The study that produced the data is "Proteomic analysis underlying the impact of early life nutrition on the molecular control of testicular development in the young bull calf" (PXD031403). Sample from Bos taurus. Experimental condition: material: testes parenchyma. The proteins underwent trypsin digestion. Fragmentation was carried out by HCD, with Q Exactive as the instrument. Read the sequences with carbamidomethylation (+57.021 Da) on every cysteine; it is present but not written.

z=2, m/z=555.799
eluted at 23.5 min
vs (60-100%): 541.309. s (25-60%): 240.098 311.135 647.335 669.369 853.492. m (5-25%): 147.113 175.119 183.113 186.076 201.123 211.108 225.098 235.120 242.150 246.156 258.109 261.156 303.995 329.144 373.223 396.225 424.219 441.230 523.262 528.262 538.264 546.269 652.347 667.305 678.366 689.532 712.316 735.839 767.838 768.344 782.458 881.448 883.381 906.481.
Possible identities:
  EQAIQPAPTR (0.99)
Elemental formula: C47H79N15O16; Calculated monoisotopic mass: 1109.5829 Da; Cleavages seen: 6 of 9; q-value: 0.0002; Precursor neutral mass: 1109.583 Da
Annotated peaks:
mz,ion
175.119,y1
240.098,b2-H2O
242.150,int(IQ)
258.109,b2
311.135,b3-H2O
329.144,b3
373.223,y3
424.219,b4-H2O
541.309,y5
652.347,y6-NH3
669.369,y6
782.458,y7
853.492,y8